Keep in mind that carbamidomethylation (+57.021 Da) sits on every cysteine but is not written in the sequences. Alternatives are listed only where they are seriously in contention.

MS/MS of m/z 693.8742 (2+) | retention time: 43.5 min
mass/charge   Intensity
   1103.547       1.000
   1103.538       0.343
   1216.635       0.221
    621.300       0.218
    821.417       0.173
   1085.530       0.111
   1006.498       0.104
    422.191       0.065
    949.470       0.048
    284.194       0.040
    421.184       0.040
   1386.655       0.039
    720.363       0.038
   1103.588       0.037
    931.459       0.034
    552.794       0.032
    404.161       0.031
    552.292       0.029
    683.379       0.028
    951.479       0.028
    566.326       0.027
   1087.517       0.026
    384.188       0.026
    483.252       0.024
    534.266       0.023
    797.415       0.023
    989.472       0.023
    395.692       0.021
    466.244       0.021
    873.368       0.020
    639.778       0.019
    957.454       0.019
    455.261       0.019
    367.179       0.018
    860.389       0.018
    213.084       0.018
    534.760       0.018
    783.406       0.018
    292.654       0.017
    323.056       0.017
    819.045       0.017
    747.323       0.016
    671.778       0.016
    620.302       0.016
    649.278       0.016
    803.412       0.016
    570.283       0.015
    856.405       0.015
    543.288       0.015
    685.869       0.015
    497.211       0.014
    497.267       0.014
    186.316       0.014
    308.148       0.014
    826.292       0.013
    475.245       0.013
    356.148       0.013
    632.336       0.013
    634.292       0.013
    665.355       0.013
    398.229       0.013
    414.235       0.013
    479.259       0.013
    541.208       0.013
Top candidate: AVLPGQTVSLNCK (confidence 0.99)
Formula: C59H103N17O19S
Precursor error: +0.1 ppm
Intensity explained: 66%
Backbone bonds with an ion: 9 of 12
What each peak is: y3 +NCK 421.184, y4 +L 534.266, y5 +S 621.300, y6 +V 720.363, y7 +T 821.417, y8 +Q 949.470, y8^2 475.245, y9 +G 1006.498, y10 +P 1103.547, y11 +L 1216.635, b3 +AVL 284.194, b6 +PGQ 566.326, y3-17 404.161, y7-18 803.412, y8-18 931.459, y8-18^2 466.244, y9-17 989.472, y10-18 1085.530, int(PGQT) 384.188, int(VSLN) 414.235, int(PGQTV) 483.252, int(PGQTVS) 570.283

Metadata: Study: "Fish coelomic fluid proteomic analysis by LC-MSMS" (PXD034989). The digest was prepared with trypsin. Run on timsTOF Pro.